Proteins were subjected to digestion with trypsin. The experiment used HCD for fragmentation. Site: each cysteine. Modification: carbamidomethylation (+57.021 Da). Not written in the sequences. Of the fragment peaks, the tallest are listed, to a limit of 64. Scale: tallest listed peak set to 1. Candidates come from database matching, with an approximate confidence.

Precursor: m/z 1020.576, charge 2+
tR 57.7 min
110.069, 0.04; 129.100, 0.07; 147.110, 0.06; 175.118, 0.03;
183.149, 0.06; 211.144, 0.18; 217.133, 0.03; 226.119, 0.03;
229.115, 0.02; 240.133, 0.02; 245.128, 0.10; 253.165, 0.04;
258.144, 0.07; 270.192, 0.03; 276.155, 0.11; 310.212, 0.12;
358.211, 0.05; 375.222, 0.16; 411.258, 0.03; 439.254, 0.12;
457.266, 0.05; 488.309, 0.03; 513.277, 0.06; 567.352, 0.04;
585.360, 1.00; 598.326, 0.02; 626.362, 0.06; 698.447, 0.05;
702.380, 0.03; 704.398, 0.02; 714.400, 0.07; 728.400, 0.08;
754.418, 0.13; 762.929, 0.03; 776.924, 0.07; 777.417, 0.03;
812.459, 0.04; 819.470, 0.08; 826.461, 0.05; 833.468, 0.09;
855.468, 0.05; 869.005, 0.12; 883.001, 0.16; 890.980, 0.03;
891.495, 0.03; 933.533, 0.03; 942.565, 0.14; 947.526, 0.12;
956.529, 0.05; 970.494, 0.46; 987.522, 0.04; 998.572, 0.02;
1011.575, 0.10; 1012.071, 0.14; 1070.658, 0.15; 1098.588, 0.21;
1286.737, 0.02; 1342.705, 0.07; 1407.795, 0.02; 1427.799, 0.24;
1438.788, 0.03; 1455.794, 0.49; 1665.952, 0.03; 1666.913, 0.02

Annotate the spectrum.
147.110 y1
276.155 y2
375.222 y3
488.309 y4
585.360 y5
698.447 y6
942.565 y8
1070.658 y9
1286.737 y11
270.192 b2
513.277 b4
626.362 b5
754.418 b6
855.468 b7
970.494 b8
1098.588 b9
598.326 b10(2+)
1342.705 b11
1455.794 b12
728.400 b12(2+)
776.924 b13(2+)
833.468 b14(2+)
883.001 b15(2+)
947.526 b16(2+)
258.144 y2-H2O
567.352 y5-H2O
253.165 b2-NH3
1427.799 a12
1011.575 p-H2O(2+)
1012.071 p-NH3(2+)
183.149 internal IP-CO
211.144 internal IP
217.133 internal PF-CO
245.128 internal PF
310.212 internal PLV
358.211 internal PFI
439.254 internal PLVE

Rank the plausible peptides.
{"LRNELQTDKPFIPLVEK": "99%"}

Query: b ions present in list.
b2, b4, b5, b6, b7, b8, b9, b10, b11, b12, b13, b14, b15 and b16.